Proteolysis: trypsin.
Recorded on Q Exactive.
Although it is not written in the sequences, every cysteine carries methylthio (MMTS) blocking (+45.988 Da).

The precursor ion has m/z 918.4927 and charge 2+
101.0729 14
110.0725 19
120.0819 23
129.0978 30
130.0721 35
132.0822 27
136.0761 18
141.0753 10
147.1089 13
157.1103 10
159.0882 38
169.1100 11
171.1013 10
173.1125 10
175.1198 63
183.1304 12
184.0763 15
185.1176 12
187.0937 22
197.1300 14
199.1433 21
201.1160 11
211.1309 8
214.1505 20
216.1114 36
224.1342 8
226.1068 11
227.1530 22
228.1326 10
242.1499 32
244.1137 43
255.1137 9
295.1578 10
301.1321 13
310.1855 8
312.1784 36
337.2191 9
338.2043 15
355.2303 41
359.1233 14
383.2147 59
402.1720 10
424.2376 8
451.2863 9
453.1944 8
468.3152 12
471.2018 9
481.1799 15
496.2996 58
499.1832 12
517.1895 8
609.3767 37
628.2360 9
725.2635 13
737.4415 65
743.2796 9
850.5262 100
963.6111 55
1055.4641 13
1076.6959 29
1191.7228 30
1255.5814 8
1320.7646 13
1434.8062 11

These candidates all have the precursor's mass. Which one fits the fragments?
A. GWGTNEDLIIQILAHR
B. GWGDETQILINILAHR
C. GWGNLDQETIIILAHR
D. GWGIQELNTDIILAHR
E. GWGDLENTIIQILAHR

A: GWGTNEDLIIQILAHR.

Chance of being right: 99%
What each peak is:
y1: 175.12
y2: 312.18
y3: 383.21
y4: 496.30
y6: 737.44
y7: 850.53
y8: 963.61
y9: 1076.70
y10: 1191.72
y11: 1320.76
y12: 1434.81
b3: 301.13
y1-H2O: 157.11
b6-NH3: 628.24
a2: 216.11
internal IQ: 242.15
internal LIIQ: 468.32
H immonium: 110.07